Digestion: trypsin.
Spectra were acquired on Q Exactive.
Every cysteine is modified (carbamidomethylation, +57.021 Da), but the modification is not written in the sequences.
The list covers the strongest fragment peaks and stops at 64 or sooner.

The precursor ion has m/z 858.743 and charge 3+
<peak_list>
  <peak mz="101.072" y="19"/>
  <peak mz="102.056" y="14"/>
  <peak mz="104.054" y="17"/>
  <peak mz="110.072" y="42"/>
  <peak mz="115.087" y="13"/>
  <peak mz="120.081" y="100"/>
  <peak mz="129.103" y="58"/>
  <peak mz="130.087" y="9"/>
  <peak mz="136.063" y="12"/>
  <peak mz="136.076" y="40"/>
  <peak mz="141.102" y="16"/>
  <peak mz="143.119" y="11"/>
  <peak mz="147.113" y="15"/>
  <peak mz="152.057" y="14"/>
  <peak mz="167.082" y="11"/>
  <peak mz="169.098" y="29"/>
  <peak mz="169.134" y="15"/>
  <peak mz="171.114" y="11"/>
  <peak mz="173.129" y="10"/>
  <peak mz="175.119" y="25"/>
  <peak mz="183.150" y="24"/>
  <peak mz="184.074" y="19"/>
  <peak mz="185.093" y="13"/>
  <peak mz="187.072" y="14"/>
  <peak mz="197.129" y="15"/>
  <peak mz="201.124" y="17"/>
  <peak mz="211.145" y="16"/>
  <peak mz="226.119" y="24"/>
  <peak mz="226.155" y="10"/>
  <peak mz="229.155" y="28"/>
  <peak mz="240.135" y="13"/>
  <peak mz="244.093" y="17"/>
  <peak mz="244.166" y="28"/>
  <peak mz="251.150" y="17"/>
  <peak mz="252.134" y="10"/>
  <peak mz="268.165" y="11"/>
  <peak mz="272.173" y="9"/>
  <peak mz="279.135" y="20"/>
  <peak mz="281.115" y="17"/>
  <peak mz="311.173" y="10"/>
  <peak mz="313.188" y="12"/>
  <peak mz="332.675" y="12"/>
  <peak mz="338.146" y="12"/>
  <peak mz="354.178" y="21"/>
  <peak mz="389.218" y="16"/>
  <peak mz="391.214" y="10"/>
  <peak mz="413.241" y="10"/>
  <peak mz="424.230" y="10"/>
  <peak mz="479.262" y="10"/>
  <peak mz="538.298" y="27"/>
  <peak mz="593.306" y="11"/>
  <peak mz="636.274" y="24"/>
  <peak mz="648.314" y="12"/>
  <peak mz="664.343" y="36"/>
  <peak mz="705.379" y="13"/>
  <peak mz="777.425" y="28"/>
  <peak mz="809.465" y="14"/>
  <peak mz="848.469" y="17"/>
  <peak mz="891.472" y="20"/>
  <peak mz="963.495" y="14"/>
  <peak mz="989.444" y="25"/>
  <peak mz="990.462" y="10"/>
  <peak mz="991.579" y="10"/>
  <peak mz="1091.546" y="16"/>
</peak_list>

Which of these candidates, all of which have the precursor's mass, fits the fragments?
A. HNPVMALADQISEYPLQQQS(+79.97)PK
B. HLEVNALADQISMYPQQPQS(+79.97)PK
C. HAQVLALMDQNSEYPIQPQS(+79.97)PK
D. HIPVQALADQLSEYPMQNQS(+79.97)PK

B fits best. Matches (b and y ions) = 2 for A, 15 for B, 3 for C and 3 for D.

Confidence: 0.99
Interpreted peaks: 101.072 imm Q, 102.056 imm E, 104.054 imm M, 110.072 imm H, 129.103 y1-H2O, 130.087 y1-NH3, 136.076 imm Y, 147.113 y1, 226.155 y2-H2O, 240.135 b4^2, 244.166 y2, 251.150 b2, 313.188 y3-H3PO4, 332.675 b6^2, 354.178 int PQQ, 389.218 b7^2, 479.262 b4, 538.298 y5-H3PO4, 593.306 b5, 636.274 y5, 664.343 b6, 777.425 b7, 848.469 b8, 891.472 y8-H3PO4, 963.495 b9, 989.444 y8, 1091.546 b10